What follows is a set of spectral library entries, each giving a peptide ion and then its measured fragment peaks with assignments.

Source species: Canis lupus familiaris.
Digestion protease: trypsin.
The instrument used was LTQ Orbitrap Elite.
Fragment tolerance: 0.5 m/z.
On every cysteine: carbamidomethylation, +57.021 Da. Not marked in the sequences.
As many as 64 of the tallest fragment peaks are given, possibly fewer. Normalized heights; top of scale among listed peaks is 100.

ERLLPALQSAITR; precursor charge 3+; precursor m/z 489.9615
[641.4, 100]
[473.2, 74]
[472.2, 71]
[632.3, 36]
[480.9, 34]
[260.1, 30]
[445.3, 29]
[471.2, 28]
[461.5, 28] "b8++"
[698.1, 26]
[480.2, 22]
[386.0, 22]
[478.6, 22]
[538.3, 21]
[750.4, 21]
[597.0, 19] "b11++"
[779.5, 17]
[310.2, 15]
[397.3, 15] "b7++"
[297.9, 15]
[330.6, 15]
[766.5, 14]
[543.8, 14]
[591.1, 14]
[504.7, 13] "b9++"
[455.3, 13]
[751.5, 13]
[579.0, 11]
[347.1, 11]
[539.4, 11]
[450.5, 11]
[463.3, 11]
[688.9, 11]
[441.3, 10]
[620.7, 10]
[547.5, 10] "y5+"
[589.2, 10]
[376.1, 10]
[764.9, 10]
[460.5, 9] "y4+"
[389.3, 9] "y3+"
[770.5, 9]
[652.4, 9]
[928.7, 8]
[660.9, 8]
[337.7, 8]
[814.3, 8]
[477.3, 8]
[616.3, 8]
[340.8, 8] "b6++"
[707.4, 7]
[454.1, 7]
[647.3, 7] "b12++"
[236.2, 7]
[507.6, 7]
[927.4, 7]
[258.2, 7]
[522.8, 7]
[408.3, 7]
[794.6, 7]
[680.5, 7] "b6+"
[444.2, 6]
[468.3, 6]
[540.9, 6]
Match confidence: very high, 98%